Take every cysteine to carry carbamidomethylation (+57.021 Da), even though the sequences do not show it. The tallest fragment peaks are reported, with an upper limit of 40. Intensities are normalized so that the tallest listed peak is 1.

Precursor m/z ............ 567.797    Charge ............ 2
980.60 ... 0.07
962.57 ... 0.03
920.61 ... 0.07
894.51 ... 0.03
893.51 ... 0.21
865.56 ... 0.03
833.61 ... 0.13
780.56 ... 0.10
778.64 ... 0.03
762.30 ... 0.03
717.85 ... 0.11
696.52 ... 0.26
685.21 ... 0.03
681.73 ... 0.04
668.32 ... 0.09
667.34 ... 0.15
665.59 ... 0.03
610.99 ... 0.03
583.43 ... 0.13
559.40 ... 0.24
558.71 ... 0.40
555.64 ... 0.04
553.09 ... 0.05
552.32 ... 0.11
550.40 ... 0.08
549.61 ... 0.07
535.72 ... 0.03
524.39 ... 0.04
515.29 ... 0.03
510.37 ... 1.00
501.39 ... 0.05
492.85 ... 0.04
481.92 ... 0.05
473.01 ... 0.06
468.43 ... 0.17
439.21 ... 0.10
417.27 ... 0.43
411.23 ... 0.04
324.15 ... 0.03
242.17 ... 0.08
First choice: DGEHLDLLSK[Label:13C(6)15N(2)]
How sure: 99%
Other contenders: none
Modified residues: a heavy SILAC label on K10 | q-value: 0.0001 | Protein: Mannitol-specific phosphotransferase enzyme IIA component (mtlF, P0A0D7) | Protein positions: 103-112 | Taxon: Staphylococcus aureus | Observed mass: 1133.579 Da
Assigned peaks: 242.17 is y2, 468.43 is y4, 583.43 is y5, 696.52 is y6, 833.61 is y7, 417.27 is y7(2+), 510.37 is y9(2+), 439.21 is b4, 552.32 is b5, 667.34 is b6, 780.56 is b7, 893.51 is b8, 980.60 is b9, 501.39 is y9-18(2+), 411.23 is a4, 524.39 is a5, 865.56 is a8, 558.71 is precursor-18(2+), 894.51 is b8+i

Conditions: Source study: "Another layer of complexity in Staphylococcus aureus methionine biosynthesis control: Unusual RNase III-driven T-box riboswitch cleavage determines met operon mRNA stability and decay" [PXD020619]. Sample: Staphylococcus aureus subsp. aureus str. Newman. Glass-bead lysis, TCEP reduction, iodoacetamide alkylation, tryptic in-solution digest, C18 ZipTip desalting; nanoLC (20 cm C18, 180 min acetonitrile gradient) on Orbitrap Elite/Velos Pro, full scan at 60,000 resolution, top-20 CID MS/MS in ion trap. Proteins were cut into peptides with trypsin. Fragmentation = CID. MS2 resolution: low (0.5 m/z tolerance).